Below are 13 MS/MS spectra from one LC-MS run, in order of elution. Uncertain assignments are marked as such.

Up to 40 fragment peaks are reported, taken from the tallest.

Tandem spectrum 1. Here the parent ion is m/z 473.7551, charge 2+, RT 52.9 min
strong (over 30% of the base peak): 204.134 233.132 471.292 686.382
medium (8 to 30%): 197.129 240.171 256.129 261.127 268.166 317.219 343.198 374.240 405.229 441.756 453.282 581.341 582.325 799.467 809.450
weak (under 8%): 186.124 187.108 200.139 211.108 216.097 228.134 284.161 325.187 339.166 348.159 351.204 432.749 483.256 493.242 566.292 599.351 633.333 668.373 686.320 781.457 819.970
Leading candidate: M[Oxidation]LSQPGIGK - 0.99
Explained intensity: 78% | Bonds covered: 7 of 8 | Residues whose order the peaks leave open: G8-K9
Fragment ions: y2 +GK at 204.134; y3 +I at 317.219; y4 +G at 374.240; y5 +P at 471.292; y6 +Q at 599.351; y7 +S at 686.382; y8 +L at 799.467; b2 +M[Oxidation]L at 261.127; b3 +S at 348.159; y2-H2O at 186.124; y2-NH3 at 187.108; y6-NH3 at 582.325; y7-H2O at 668.373; y8-H2O at 781.457; b2-CH4SO at 197.129; b3-CH4SO at 284.161; b6-CH4SO at 566.292; a2 at 233.132; prec-CH4SO^2+ at 441.756; int SQ at 216.097; int GIG at 228.134; int PGI at 268.166; int PGIG at 325.187

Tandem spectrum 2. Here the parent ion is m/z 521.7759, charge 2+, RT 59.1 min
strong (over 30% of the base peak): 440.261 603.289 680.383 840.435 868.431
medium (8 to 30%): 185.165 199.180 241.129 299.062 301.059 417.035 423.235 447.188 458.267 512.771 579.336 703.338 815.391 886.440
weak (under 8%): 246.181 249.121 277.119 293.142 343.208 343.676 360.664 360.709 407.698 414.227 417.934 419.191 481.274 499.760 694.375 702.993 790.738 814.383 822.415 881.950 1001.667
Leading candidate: [Gln->pyro-Glu]-QSFTRPPAR - 0.99
Explained intensity: 55% | Bonds covered: 4 of 8 | Residues whose order the peaks leave open: Q1-T4, P7-A8
Fragment ions: y3 +PAR at 343.208; y4 +P at 440.261; b4 at 447.188; b5 +R at 603.289; b8 +PPA at 868.431; y4-NH3 at 423.235; y5-NH3 at 579.336; y6-NH3 at 680.383; y7-NH3^2+ at 414.227; b5-H2O^2+ at 293.142; a4 at 419.191; a8 at 840.435; prec-H2O^2+ at 512.771; int FT at 249.121

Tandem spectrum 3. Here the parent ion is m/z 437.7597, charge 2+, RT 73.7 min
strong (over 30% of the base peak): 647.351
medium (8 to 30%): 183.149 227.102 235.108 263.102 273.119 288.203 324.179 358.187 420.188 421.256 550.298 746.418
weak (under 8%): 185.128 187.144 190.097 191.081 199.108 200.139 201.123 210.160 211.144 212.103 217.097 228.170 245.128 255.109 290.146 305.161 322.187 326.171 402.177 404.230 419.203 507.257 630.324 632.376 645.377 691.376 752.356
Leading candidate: KVPEVFR - 0.99
Explained intensity: 59% | Bonds covered: 5 of 6 | Residues whose order the peaks leave open: F6-R7
Fragment ions: y2 +FR at 322.187; y3 +V at 421.256; y4 +E at 550.298; y5 +P at 647.351; y5^2+ at 324.179; y6 +V at 746.418; b2 +KV at 228.170; y2-NH3 at 305.161; y3-NH3 at 404.230; y5-NH3 at 630.324; b2-H2O at 210.160; b2-NH3 at 211.144; int PE-CO at 199.108; int PE at 227.102; int VPE at 326.171

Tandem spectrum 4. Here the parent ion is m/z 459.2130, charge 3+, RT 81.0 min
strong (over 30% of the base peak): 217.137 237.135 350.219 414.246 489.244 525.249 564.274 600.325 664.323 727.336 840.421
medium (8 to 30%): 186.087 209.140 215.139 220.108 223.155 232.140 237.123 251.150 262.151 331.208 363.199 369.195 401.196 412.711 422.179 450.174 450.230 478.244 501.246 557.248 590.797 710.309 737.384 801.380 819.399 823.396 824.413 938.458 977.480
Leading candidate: MLENSHWM[Oxidation]VGR - 0.99
Explained intensity: 38% | Bonds covered: 5 of 10 | Residues whose order the peaks leave open: M1-S5, G10-R11
Fragment ions: y2 +GR at 232.140; y3 +V at 331.208; y4 +M[Oxidation] at 478.244; y5 +W at 664.323; y6 +H at 801.380; y6^2+ at 401.196; y4-CH4SO at 414.246; y5-CH4SO at 600.325; y6-CH4SO at 737.384; y6-CH4SO^2+ at 369.195; y7-CH4SO at 824.413; y8-CH4SO at 938.458; a2 at 217.137

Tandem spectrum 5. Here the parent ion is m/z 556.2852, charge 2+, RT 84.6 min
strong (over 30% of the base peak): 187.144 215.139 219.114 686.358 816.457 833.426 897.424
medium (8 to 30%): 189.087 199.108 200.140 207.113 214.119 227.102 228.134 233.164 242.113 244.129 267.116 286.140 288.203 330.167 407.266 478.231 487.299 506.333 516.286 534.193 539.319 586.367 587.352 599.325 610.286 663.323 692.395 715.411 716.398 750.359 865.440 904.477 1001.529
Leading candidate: TLFSM[Oxidation]GNVAR - 0.90
Explained intensity: 44% | Bonds covered: 4 of 9 | Residues whose order the peaks leave open: T1-L2, G6-R10
Fragment ions: y5 at 516.286; y6 +M[Oxidation] at 663.323; y7 +S at 750.359; y8 +F at 897.424; b2 +TL at 215.139; y6-CH4SO at 599.325; y7-CH4SO at 686.358; y8-CH4SO at 833.426; a2 at 187.144
Likely co-fragmented peptide: YMTEVLQAR, charge 2, m/z 555.79; its peaks: y4 at 487.299; y5 at 586.367; y6 at 715.411; y7 at 816.457

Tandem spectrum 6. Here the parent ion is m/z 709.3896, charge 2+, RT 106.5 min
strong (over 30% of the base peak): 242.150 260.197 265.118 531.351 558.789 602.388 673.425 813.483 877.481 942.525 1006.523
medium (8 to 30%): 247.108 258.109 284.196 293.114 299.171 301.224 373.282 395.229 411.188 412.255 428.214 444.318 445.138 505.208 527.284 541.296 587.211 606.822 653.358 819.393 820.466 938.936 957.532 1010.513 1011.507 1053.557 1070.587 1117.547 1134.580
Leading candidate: LGLQEGM[Oxidation]AASAIIK - 0.99
Explained intensity: 72% | Bonds covered: 10 of 13 | Residues whose order the peaks leave open: L1-L3, I13-K14
Fragment ions: y2 +IK at 260.197; y3 +I at 373.282; y4 +A at 444.318; y5 +S at 531.351; y6 +A at 602.388; y7 +A at 673.425; y8 +M[Oxidation] at 820.466; y9 +G at 877.481; y10 +E at 1006.523; y11 +Q at 1134.580; b3 +LGL at 284.196; b4 +Q at 412.255; b5 +E at 541.296; y9-CH4SO at 813.483; y10-CH4SO at 942.525; y11-CH4SO at 1070.587; y11-NH3 at 1117.547; y11-H2O^2+ at 558.789; b4-NH3 at 395.229; int LQ at 242.150; int QE at 258.109; int GLQ at 299.171; int GLQE at 428.214

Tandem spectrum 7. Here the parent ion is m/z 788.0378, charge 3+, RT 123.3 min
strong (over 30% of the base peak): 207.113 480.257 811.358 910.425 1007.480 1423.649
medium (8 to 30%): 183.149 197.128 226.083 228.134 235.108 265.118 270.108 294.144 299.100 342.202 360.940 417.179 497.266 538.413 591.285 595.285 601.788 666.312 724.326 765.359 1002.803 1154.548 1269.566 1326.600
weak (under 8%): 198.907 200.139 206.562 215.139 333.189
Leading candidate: AYENLGYKPGDFPVSEDFSAR - 0.99
Explained intensity: 76% | Bonds covered: 12 of 20 | Residues whose order the peaks leave open: A1-Y2, E3-Y7, V14-S15, S19-R21
Fragment ions: y3 +SAR at 333.189; y4 +F at 480.257; y5 +D at 595.285; y6 +E at 724.326; y8 +VS at 910.425; y9 +P at 1007.480; y10 +F at 1154.548; y11 +D at 1269.566; y12 +G at 1326.600; y13 +P at 1423.649; b2 +AY at 235.108; b7 at 811.358; a2 at 207.113; int PV at 197.128; int NL-CO at 200.139; int NL at 228.134; int PGD at 270.108; int PGDF at 417.179

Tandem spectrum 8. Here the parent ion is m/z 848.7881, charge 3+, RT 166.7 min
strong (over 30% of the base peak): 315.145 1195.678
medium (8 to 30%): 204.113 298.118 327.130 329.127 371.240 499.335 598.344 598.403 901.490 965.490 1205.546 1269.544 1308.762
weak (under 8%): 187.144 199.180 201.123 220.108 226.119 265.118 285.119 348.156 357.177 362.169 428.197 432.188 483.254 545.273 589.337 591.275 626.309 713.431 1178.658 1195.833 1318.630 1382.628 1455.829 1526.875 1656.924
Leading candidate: GGMTVSLSGVEAFLPGSQIDVKPVR - 0.90
Explained intensity: 54% | Bonds covered: 8 of 24 | Residues whose order the peaks leave open: G1-E11, P15-I19, P23-R25
Fragment ions: y3 +PVR at 371.240; y4 +K at 499.335; y5 +V at 598.403; y6 +D at 713.431; y11 at 1195.678; y11^2+ at 598.344; y12 +L at 1308.762; y13 +F at 1455.829; y14 +A at 1526.875; y11-NH3 at 1178.658; y11-H2O^2+ at 589.337; b4-H2O at 329.127; b5-H2O at 428.197; int TV at 201.123; int EAF at 348.156; int QID at 357.177; int PGSQI at 483.254
Likely co-fragmented peptide: WQLPTYSEM[Oxidation]LFEH, charge 2, m/z 848.89; its peaks: y2 at 285.119; b2 at 315.145; y3 at 432.188; y4 at 545.273; y10 at 1269.544; y11 at 1382.628

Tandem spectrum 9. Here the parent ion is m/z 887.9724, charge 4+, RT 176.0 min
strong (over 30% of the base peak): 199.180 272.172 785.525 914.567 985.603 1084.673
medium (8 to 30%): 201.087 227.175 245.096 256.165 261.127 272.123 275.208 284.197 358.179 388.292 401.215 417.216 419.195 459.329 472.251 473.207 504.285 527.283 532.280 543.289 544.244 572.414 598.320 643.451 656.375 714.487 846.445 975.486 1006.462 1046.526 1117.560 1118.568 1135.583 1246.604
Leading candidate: ILGTM[Oxidation]LGGYNVKPM[Oxidation]IDALSSADNAVAEAAALALKK - 0.90
Explained intensity: 70% | Bonds covered: 14 of 34 | Residues whose order the peaks leave open: T4-M5, L6-V11, K12-A24
Fragment ions: y2 +KK at 275.208; y3 +L at 388.292; y4 +A at 459.329; y5 +L at 572.414; y6 +A at 643.451; y7 +A at 714.487; y8 +A at 785.525; y9 +E at 914.567; y10 +A at 985.603; y11 +V at 1084.673; b2 +IL at 227.175; b3 +G at 284.197; b5 +TM[Oxidation] at 532.280; b11 at 1135.583; a2 at 199.180; a5 at 504.285; int AE at 201.087; int PM[Oxidation] at 245.096; int AAL at 256.165; int M[Oxidation]L at 261.127; int AEA at 272.123; int PM[Oxidation]I at 358.179; int LGTM[Oxidation] at 419.195; int PM[Oxidation]ID at 473.207; int PM[Oxidation]IDA at 544.244

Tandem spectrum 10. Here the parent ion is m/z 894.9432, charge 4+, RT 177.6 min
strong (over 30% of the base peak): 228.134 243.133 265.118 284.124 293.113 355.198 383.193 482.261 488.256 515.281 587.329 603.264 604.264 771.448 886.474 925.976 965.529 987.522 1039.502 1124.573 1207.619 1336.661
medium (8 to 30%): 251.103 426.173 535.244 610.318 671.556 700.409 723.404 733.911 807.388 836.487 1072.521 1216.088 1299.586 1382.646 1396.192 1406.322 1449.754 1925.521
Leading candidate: LPADVVQLEYELEYGTDKIEM[Oxidation]HTDALVQGQR - 0.90
Explained intensity: 58% | Bonds covered: 11 of 30 | Residues whose order the peaks leave open: L1-Q7, Y10-E13, Y14-M21, Q28-R31
Fragment ions: y4 at 488.256; y5 +V at 587.329; y6 +L at 700.409; y7 +A at 771.448; y8 +D at 886.474; y9 +T at 987.522; y10 +H at 1124.573; y18^2+ at 1039.502; b7 at 723.404; b8 +L at 836.487; b9 +E at 965.529; y11-CH4SO at 1207.619; y12-CH4SO at 1336.661; y12-H2O at 1382.646; y21-H2O^2+ at 1216.088; int PAD at 284.124; int PADV at 383.193; int PADVV at 482.261; int LEYE at 535.244; int PADVVQ at 610.318

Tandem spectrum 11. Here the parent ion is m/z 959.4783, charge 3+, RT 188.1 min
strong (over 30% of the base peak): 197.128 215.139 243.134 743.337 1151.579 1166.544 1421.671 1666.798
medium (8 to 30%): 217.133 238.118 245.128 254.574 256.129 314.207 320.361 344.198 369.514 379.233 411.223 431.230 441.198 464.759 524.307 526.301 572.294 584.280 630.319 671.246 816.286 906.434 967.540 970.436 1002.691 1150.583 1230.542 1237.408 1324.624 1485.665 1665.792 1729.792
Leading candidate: IEFPVFSLLTPFPGTPYFEEM[Oxidation]KDR - 0.60
Fragment ions: y7 at 970.436; y9 +PY at 1230.542; y12 +PGT at 1485.665; y12^2+ at 743.337; y14 +PF at 1729.792; b2 +IE at 243.134; y5-CH4SO at 630.319; y7-CH4SO at 906.434; y9-CH4SO at 1166.544; y11-CH4SO at 1324.624; y12-CH4SO at 1421.671; y14-CH4SO at 1665.792; a2 at 215.139; int PGT-H2O at 238.118; int PGT at 256.129; int SLL at 314.207; int FPV at 344.198; int PVFS at 431.230; y14-CH4SO isotope at 1666.798

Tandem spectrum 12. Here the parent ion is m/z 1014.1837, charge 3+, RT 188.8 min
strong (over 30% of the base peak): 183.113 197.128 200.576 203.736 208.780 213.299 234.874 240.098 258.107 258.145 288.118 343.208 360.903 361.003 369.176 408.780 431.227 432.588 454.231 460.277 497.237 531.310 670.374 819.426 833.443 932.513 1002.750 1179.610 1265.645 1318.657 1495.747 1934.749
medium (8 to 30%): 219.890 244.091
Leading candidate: DLKDVVYVTADVAGVTESPVYAMLELDK - 0.60
Fragment ions: y7 at 819.426; y11 at 1265.645; y13 +TE at 1495.747; b6 at 670.374; b7 +Y at 833.443; b8 +V at 932.513; b4-H2O at 454.231; int GVT at 258.145; int TAD at 288.118; int PVYA at 431.227

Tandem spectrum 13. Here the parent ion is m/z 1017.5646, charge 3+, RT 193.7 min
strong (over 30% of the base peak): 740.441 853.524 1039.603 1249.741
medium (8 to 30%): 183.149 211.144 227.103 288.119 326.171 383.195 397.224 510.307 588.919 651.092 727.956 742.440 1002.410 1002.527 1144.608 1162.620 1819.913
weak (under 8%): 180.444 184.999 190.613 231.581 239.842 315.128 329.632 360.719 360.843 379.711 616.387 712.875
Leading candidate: LGAELGLFM[Oxidation]LTPEVGSGLPIWLPNGAIIR - 0.60
Fragment ions: y7 at 740.441; y8 +L at 853.524; y9 +W at 1039.603; y11 +PI at 1249.741; b11 at 1162.620; b11-H2O at 1144.608; int LP-CO at 183.149; int LP at 211.144; int PE at 227.103; int PEV at 326.171; int PEVG at 383.195; int PIW at 397.224; int LPIW at 510.307

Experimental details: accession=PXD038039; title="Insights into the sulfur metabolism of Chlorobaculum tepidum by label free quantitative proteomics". Biological source: Chlorobaculum tepidum TLS. Sample details: material: whole cell lysate; time: 40 hours post incubation. The peptides result from digestion with trypsin. Fragmentation: HCD.